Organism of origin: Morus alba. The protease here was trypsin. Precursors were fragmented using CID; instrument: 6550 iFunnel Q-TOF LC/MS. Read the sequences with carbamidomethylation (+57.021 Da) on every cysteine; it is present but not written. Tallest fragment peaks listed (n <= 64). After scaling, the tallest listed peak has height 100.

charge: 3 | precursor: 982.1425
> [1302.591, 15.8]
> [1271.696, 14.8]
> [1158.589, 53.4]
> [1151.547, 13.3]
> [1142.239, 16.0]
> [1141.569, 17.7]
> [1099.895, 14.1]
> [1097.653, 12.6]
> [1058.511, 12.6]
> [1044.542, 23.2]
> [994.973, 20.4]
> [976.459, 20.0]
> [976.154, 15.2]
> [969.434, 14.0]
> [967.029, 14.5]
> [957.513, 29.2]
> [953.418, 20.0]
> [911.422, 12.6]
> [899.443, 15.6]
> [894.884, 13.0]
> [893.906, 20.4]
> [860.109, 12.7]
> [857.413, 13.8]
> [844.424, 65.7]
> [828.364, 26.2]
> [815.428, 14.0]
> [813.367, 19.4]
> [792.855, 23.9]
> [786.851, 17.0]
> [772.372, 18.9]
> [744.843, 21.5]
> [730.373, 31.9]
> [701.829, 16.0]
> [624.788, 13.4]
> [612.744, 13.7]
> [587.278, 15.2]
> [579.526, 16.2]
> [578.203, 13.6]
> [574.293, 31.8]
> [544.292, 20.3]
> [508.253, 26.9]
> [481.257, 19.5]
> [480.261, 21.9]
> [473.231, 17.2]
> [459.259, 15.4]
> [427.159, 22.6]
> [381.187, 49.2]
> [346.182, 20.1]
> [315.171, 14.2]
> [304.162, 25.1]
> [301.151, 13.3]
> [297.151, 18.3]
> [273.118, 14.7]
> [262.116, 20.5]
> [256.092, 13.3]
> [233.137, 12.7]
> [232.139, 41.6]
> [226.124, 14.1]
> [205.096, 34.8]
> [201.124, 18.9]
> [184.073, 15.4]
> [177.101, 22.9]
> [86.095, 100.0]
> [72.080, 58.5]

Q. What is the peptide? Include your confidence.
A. GFGFVTYNTADEVNSAINSLNGVDLNGR
Conf.: 99%

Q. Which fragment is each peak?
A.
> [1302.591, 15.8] [unassigned]
> [1271.696, 14.8] [unassigned]
> [1158.589, 53.4] [y11]
> [1151.547, 13.3] [unassigned]
> [1142.239, 16.0] [unassigned]
> [1141.569, 17.7] [y11-NH3]
> [1099.895, 14.1] [unassigned]
> [1097.653, 12.6] [unassigned]
> [1058.511, 12.6] [b10]
> [1044.542, 23.2] [y10]
> [994.973, 20.4] [unassigned]
> [976.459, 20.0] [prec-NH3(3+)]
> [976.154, 15.2] [prec-H2O(3+)]
> [969.434, 14.0] [b9-H2O]
> [967.029, 14.5] [unassigned]
> [957.513, 29.2] [y9]
> [953.418, 20.0] [unassigned]
> [911.422, 12.6] [unassigned]
> [899.443, 15.6] [unassigned]
> [894.884, 13.0] [unassigned]
> [893.906, 20.4] [unassigned]
> [860.109, 12.7] [unassigned]
> [857.413, 13.8] [unassigned]
> [844.424, 65.7] [y8]
> [828.364, 26.2] [unassigned]
> [815.428, 14.0] [unassigned]
> [813.367, 19.4] [unassigned]
> [792.855, 23.9] [unassigned]
> [786.851, 17.0] [unassigned]
> [772.372, 18.9] [b7]
> [744.843, 21.5] [unassigned]
> [730.373, 31.9] [y7]
> [701.829, 16.0] [unassigned]
> [624.788, 13.4] [unassigned]
> [612.744, 13.7] [unassigned]
> [587.278, 15.2] [unassigned]
> [579.526, 16.2] [unassigned]
> [578.203, 13.6] [unassigned]
> [574.293, 31.8] [y5]
> [544.292, 20.3] [unassigned]
> [508.253, 26.9] [b5]
> [481.257, 19.5] [unassigned]
> [480.261, 21.9] [a5]
> [473.231, 17.2] [unassigned]
> [459.259, 15.4] [y4]
> [427.159, 22.6] [unassigned]
> [381.187, 49.2] [unassigned]
> [346.182, 20.1] [y3]
> [315.171, 14.2] [unassigned]
> [304.162, 25.1] [internal GFV]
> [301.151, 13.3] [internal VNS]
> [297.151, 18.3] [unassigned]
> [273.118, 14.7] [internal NSA]
> [262.116, 20.5] [b3]
> [256.092, 13.3] [unassigned]
> [233.137, 12.7] [unassigned]
> [232.139, 41.6] [y2]
> [226.124, 14.1] [unassigned]
> [205.096, 34.8] [b2]
> [201.124, 18.9] [internal VT]
> [184.073, 15.4] [unassigned]
> [177.101, 22.9] [a2]
> [86.095, 100.0] [imm L/I]
> [72.080, 58.5] [imm V]